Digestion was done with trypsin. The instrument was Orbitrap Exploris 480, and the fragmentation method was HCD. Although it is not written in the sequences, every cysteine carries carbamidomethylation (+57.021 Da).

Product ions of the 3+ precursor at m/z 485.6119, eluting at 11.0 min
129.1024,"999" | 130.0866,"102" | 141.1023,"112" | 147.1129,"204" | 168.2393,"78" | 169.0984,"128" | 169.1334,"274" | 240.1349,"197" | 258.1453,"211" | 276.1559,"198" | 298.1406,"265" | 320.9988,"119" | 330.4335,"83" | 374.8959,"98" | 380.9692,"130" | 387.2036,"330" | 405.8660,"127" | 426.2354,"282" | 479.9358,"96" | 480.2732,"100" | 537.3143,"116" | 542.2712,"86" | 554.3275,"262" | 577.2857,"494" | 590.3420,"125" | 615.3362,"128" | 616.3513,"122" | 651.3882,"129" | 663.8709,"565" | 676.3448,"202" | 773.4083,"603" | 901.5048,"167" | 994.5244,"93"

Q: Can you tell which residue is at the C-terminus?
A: K = lysine.

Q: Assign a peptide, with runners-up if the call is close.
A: KPAEKKPVATEEK [near certain, 99%]

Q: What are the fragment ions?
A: y1-18 (129.1024), y1-17 (130.0866), int(PA-28) (141.1023), y1 (147.1129), int(PA) (169.0984), y2-18 (258.1453), y2 (276.1559), int(PAE) (298.1406), y7^2+ (387.2036), b4 (426.2354), precursor-17^3+ (479.9358), precursor-17^3+ M+1 (480.2732), b5 (554.3275), y5 (577.2857), b11^2+ (590.3420), y11^2+ (615.3362), int(PAEKKP) (651.3882), y12^2+ (663.8709), y6 (676.3448), y7 (773.4083), y8 (901.5048)

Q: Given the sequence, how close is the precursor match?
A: Error -0.1 ppm vs. calculated m/z 485.6120.

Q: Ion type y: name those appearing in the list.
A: y1, y2, y5, y6, y7, y8, y11 and y12.